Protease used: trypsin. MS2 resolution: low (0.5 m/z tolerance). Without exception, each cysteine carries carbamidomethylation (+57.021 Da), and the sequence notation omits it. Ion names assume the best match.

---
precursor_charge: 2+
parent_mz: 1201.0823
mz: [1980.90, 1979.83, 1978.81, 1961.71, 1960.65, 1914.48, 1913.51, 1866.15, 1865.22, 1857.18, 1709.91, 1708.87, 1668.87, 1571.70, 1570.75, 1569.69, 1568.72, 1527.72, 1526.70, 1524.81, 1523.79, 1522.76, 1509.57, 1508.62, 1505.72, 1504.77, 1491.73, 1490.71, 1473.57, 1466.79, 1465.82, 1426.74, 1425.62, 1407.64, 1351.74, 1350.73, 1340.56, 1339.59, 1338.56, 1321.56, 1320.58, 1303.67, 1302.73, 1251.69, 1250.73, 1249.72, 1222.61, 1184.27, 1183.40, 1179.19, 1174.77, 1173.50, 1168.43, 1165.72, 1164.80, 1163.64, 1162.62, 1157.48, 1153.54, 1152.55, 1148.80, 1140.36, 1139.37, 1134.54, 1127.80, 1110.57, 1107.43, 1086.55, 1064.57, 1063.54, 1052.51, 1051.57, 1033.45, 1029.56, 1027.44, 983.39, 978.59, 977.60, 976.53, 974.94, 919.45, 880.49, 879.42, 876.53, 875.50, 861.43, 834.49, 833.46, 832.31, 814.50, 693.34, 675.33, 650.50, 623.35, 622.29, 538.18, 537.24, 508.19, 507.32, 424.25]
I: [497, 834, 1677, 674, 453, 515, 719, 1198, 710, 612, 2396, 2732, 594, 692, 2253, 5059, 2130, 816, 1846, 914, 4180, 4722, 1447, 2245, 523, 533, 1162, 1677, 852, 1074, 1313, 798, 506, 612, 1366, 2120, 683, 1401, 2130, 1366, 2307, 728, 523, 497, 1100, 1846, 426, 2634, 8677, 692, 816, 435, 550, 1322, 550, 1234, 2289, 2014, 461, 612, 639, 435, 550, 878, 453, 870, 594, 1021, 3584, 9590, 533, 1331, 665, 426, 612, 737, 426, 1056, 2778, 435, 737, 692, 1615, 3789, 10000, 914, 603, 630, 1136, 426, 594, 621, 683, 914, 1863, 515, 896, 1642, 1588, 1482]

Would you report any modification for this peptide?
Negative.

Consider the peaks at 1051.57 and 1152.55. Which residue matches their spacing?
Measured gap 100.98 versus residue mass 101.05: a match to threonine (T).

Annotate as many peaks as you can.
424.25,y4
537.24,y5 +I
650.50,y6 +L
875.50,y8 +PQ
976.53,y9 +T
1063.54,y10 +S
1162.62,y11 +V
1249.72,y12 +S
1350.73,y13 +T
1465.82,y14 +D
1522.76,y15 +G
1708.87,y16 +W
693.34,b7
879.42,b8 +W
1051.57,b10 +GD
1152.55,b11 +T
1338.56,b13 +SV
1425.62,b14 +S
1526.70,b15 +T
1504.77,y15-18
675.33,b7-18
861.43,b8-18
1033.45,b10-18
1134.54,b11-18
1320.58,b13-18
1407.64,b14-18
1508.62,b15-18
876.53,y8 iso1
880.49,b8 iso1
977.60,y9 iso1
1052.51,b10 iso1
1064.57,y10 iso1
1153.54,b11 iso1
1163.64,y11 iso1
1250.73,y12 iso1
1321.56,b13-18 iso1
1339.59,b13 iso1
1351.74,y13 iso1
1466.79,y14 iso1
1509.57,b15-18 iso1
1523.79,y15 iso1
1527.72,b15 iso1
1709.91,y16 iso1

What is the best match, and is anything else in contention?
  IGCASGFWGDTSVSTPQLIYGGK	almost certain, 99%

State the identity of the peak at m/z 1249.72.
Peak m/z 1249.72 -> y12: the last 12 residues (SVSTPQLIYGGK), charge 1+.

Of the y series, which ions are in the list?
y4, y5, y6, y8, y9, y10, y11, y12, y13, y14, y15 and y16.